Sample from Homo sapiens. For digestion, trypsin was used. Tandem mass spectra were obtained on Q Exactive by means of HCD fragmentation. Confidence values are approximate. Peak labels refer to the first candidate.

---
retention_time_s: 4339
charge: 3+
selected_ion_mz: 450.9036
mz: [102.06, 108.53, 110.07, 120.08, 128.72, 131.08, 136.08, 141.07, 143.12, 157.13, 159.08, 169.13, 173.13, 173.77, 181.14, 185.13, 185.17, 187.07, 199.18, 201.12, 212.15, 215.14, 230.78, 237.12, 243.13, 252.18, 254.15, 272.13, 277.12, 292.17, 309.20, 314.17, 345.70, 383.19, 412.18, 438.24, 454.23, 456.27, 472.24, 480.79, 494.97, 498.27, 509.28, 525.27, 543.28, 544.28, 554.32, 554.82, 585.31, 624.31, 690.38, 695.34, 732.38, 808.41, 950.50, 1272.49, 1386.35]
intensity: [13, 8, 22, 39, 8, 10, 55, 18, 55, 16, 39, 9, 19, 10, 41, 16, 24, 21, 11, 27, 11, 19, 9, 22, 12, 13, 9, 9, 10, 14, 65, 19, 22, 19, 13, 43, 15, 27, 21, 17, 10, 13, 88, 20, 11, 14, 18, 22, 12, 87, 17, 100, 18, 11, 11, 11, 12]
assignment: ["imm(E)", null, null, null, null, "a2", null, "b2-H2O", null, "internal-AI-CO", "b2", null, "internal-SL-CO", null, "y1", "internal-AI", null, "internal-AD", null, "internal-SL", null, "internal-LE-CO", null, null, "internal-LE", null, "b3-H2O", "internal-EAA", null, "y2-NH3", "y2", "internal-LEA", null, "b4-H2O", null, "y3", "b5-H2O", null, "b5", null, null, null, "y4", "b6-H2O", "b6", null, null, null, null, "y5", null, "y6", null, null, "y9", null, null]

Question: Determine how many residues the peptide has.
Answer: Number of residues: 13.

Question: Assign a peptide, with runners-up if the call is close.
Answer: ASLEAAIADAEQR(+6) (99%)

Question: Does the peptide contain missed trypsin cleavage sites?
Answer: Missed cleavages: none.

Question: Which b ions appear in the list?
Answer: b2, b5 and b6.

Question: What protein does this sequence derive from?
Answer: Keratin, type II cytoskeletal 8 (KRT8, P05787), residues 329 to 341.

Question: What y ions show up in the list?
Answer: y1, y2, y3, y4, y5, y6 and y9.